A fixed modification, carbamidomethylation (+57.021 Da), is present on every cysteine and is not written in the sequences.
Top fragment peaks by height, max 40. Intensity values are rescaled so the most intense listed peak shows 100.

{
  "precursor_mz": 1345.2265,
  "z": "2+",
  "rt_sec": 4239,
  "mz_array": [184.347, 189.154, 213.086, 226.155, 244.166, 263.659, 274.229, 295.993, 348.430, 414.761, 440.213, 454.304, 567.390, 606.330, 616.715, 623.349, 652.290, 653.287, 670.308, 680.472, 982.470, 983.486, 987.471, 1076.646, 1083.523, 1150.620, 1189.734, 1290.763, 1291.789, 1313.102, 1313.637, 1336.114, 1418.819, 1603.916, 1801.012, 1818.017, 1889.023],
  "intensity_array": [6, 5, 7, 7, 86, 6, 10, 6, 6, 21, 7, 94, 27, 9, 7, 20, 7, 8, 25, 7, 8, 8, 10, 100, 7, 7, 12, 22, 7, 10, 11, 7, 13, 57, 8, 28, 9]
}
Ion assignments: 244.166 = y2 +PK | 454.304 = y4 +PL | 567.390 = y5 +I | 680.472 = y6 +I | 1076.646 = y10 | 1189.734 = y11 +L | 1603.916 = y15 | 1818.017 = y17 +DV | 987.471 = b10 | 226.155 = y2-H2O | 440.213 = b5-H2O | 670.308 = b7-H2O | 623.349 = internal PNGQII
Best candidate: SLGAETELADVGQQTLPNGQIIPLPK
Match confidence: strong, 90%
Modifications: none; Monoisotopic mass: 2688.4334 Da; Error: +1.9 ppm; Bond coverage: 9 of 25; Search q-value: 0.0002; Species: Drosophila melanogaster; Residues the ladder does not order: S1-A9, G12-T15, P17-Q20, P23-L24, P25-K26

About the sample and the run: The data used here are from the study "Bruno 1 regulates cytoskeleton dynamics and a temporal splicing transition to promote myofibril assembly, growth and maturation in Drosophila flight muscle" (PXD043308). Origin (species): Drosophila melanogaster. Sample details: material: flight muscle. The sample was digested using trypsin. Spectra were acquired by HCD fragmentation; the instrument was Q Exactive HF.